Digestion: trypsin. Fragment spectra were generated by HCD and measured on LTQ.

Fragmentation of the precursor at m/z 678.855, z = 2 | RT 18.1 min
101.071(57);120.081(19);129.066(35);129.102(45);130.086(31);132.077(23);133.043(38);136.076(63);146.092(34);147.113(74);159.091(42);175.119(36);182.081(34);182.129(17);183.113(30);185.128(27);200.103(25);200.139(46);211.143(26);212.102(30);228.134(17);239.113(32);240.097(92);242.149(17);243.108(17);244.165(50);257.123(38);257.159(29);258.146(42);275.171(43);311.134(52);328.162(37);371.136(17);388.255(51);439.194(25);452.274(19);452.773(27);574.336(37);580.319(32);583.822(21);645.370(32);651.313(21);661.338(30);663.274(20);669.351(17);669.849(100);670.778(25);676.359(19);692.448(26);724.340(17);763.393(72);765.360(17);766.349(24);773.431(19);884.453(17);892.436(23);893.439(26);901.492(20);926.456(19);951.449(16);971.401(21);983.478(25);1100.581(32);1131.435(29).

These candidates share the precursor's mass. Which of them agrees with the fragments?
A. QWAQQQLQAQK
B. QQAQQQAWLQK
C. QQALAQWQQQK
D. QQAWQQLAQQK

Choose B, QQAQQQAWLQK.

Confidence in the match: almost certain, 99%
What each peak is: 669.849: precursor-H2O^2+; 240.097: b2-NH3; 147.113: y1; 101.071: a1; 311.134: b3-NH3; 388.255: y3; 129.102: y1-H2O; 275.171: y2; 159.091: imm(W); 258.146: y2-NH3; 257.123: b2; 574.336: y4; 328.162: b3; 1100.581: y9; 239.113: b2-H2O; 645.370: y5; 130.086: y1-NH3; 257.159: y2-H2O; 200.103: internal QA; 439.194: b4-NH3; 766.349: b7-NH3; 901.492: y7; 773.431: y6; 884.453: y7-NH3; 765.360: b7-H2O; 242.149: internal LQ; 951.449: b8-H2O